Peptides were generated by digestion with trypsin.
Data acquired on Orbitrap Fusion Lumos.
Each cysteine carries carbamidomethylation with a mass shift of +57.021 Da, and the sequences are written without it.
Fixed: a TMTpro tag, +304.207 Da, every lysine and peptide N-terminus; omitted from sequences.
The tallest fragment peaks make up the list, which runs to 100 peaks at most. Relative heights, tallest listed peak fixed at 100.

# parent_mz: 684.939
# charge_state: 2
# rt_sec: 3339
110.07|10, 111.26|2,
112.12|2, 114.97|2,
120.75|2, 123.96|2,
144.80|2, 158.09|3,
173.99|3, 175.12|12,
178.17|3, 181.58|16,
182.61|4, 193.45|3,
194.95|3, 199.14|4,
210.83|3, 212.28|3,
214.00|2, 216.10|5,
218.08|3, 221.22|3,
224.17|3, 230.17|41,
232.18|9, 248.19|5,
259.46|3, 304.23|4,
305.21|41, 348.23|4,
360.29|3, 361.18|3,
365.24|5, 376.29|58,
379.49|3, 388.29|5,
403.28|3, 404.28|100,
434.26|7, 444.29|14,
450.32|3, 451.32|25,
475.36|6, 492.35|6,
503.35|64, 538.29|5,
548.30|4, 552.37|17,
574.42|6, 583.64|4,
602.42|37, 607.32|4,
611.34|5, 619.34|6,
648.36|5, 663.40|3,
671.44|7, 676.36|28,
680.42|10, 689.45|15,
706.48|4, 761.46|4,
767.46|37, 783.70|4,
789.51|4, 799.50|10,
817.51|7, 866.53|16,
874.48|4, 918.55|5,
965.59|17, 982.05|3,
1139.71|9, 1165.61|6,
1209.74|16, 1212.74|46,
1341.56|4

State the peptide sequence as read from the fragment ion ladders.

Precursor record: m/z 684.939 | charge 2+ | neutral mass 1367.863 Da.

The y-ion series, read from the C-terminus, with a start of 19.018 (water plus a proton):
y1 451.32: +432.30 = K(+304.21)
y2 552.37: +101.05 = T
y3 680.42: +128.05 = Q
y4 767.46: +87.04 = S
y5 866.53: +99.07 = V
y6 965.59: +99.06 = V
Delta (MH+ - last y): 403.28 = V with the terminal +304.21

b series, read from the N-terminus, beginning at a proton (1.007):
b1 404.28: +403.27 = V with the terminal +304.21
b2 503.35: +99.07 = V
b3 602.42: +99.07 = V
b4 689.45: +87.03 = S
b5 817.51: +128.06 = Q
b6 918.55: +101.04 = T
The whole peptide (MH+ - H2O) lies 432.31 above the last b ion, matching K(+304.21)

The matched sequence, VVVSQTK, has a theoretical mass of 1367.863 Da.

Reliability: 99%
Fragment assignments: 199.14 -> int VV; 216.10 -> int SQ; 305.21 -> intact tag; 376.29 -> a1; 404.28 -> b1; 451.32 -> y1; 475.36 -> a2; 503.35 -> b2; 552.37 -> y2; 574.42 -> a3; 602.42 -> b3; 663.40 -> y3-NH3; 671.44 -> b4-H2O; 680.42 -> y3; 689.45 -> b4; 767.46 -> y4; 789.51 -> a5; 799.50 -> b5-H2O; 817.51 -> b5; 866.53 -> y5; 918.55 -> b6; 965.59 -> y6